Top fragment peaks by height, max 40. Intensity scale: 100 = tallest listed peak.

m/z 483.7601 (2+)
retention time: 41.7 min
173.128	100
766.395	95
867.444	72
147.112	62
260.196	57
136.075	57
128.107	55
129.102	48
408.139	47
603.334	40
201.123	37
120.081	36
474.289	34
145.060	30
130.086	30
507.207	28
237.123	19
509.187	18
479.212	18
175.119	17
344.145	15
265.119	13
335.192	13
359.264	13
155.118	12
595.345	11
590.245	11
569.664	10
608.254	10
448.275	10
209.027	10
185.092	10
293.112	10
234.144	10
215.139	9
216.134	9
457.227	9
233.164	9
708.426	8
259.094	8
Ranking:
1. VTYEDVIK (0.99)
Modifications: none
Chemical formula: C44H71N9O15
Share of listed intensity explained: 74%
Bonds covered: 7 of 7
Fragment matches:
y1: 147.11
y2: 260.20
y3: 359.26
y4: 474.29
y5: 603.33
y6: 766.40
y7: 867.44
b2: 201.12
b5: 608.25
y1-18: 129.10
y1-17: 130.09
b5-18: 590.25
a2: 173.13
internal-TY-28: 237.12
internal-TY: 265.12
internal-YE: 293.11
internal-EDV: 344.15
internal-YED: 408.14
internal-EDVI: 457.23
internal-YEDV: 507.21
internal-TYED: 509.19
Imm-Y: 136.08

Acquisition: Experimental condition: organism: Brassica napus; material: rapeseed protein isolate; extract: alkaline extraction, acid precipitation, soluble at pH 7.2, ultrafiltration 3 kDa. Protein cleavage by trypsin. Fragmentation: HCD; instrument: Orbitrap Exploris 480.